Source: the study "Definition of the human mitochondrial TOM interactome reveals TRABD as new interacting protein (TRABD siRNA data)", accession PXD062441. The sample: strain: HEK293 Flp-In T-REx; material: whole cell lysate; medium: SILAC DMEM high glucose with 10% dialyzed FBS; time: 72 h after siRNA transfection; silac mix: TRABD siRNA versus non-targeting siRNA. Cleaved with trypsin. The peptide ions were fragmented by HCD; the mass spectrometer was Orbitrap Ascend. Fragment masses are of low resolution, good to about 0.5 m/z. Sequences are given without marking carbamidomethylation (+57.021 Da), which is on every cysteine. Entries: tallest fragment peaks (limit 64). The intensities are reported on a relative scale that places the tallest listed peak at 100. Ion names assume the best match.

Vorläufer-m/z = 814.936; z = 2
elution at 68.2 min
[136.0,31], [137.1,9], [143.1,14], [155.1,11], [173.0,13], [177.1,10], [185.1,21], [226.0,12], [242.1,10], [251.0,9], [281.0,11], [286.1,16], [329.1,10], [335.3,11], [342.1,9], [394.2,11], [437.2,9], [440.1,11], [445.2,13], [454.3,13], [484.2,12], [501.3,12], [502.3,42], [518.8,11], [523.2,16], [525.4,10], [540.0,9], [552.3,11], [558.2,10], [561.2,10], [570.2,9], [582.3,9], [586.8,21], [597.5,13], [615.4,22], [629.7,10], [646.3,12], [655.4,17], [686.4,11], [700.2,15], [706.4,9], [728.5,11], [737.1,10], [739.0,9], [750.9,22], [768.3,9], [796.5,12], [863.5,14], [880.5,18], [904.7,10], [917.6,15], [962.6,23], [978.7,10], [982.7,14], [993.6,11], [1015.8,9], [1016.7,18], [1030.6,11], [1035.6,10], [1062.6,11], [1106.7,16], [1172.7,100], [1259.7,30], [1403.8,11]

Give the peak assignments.
immonium Y	136.0
y1	185.1
b3	226.0
a5	342.1
y4-H2O	484.2
y4	502.3
y10²⁺	586.8
y5	615.4
y6	728.5
y14²⁺	750.9
y8	962.6
y10	1172.7
y11	1259.7
y13	1403.8

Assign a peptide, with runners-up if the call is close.
* AGPGSSPLFSLLPGYR(+10), 0.99

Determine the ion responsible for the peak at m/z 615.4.
What appears at m/z 615.4 is y5, namely the last 5 residues (LPGYR), charge 1+.

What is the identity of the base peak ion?
The peak at m/z 1172.7 belongs to y10, i.e. the last 10 residues (PLFSLLPGYR), charge 1+.

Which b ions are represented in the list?
b3.